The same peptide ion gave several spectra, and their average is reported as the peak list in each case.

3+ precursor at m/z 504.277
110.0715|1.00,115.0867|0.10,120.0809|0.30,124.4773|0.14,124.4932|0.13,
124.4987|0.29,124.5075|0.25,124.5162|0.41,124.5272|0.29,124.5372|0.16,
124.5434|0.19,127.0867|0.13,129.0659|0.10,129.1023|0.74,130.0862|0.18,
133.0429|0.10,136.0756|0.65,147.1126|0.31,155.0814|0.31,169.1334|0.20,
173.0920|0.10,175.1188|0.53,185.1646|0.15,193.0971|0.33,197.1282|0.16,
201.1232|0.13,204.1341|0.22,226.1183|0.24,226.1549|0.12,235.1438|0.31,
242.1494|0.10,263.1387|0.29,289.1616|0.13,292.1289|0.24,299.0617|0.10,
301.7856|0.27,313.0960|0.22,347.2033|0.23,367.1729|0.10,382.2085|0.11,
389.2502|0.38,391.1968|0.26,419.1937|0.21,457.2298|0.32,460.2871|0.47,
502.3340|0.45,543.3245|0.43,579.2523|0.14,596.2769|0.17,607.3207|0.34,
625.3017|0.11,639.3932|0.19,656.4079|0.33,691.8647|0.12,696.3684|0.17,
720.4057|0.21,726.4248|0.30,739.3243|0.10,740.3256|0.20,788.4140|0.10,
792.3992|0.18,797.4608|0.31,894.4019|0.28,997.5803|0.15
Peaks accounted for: y1 +R (175.1188); y3 +TL (389.2502); y4 +I (502.3340); y5 +H (639.3932); y6 +S (726.4248); y7 +A (797.4608); y9 +SL (997.5803); y13^2 (691.8647); b2 +KP (226.1549); internal PGA (226.1183); immonium H (110.0715); immonium C(cam) (133.0429)
Suggested sequence: KPGAC(cam)SLASHITLR
Match confidence: very high, 99%
Not ruled out: none found
Modifications: carbamidomethylation on C5
Elemental formula: C64H111N21O19S
Cleavages seen: 9 of 13
From protein: Glutathione S-transferase GstA (gstA, P0A9D2)
Position in protein: 6-19
Species: Escherichia coli
Order not fixed by the main ion series: G3-C5, S6-L7, T12-L13

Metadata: Sample organism: Escherichia coli. Precursors were fragmented using HCD.